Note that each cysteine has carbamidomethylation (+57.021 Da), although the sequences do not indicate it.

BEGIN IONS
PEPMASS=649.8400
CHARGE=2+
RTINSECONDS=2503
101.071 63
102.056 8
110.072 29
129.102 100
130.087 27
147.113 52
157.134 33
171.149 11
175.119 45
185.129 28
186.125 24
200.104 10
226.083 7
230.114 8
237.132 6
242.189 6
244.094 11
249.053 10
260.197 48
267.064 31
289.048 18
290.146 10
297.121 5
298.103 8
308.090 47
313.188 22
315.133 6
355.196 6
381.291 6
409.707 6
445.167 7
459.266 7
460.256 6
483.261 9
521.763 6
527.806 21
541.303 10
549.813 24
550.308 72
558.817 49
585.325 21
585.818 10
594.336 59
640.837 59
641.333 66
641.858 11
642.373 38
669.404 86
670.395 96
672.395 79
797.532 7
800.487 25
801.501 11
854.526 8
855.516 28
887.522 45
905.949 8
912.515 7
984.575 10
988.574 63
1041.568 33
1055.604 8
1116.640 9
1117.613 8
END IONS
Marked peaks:
175.119 y1
290.146 y2
460.256 y4
670.395 y6
855.516 y8
984.575 y9
1055.604 y10
585.325 y11++
244.094 b2
315.133 b3
226.083 b2-H2O
297.121 b3-H2O
298.103 b3-NH3
102.056 a1
640.837 parent-H2O++
641.333 parent-NH3++
Proposed peptide: ENAEGKPLGIN(deam)R (fairly high, 95%)
Elemental formula: C54H91N17O20 | Share of listed intensity explained: 23% | Precursor neutral mass: 1297.665 Da | Stretches of unproven order: G5-K6, P7-L8, G9-I10

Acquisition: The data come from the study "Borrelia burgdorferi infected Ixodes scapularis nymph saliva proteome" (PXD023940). The digesting enzyme was trypsin. Measured on Q Exactive.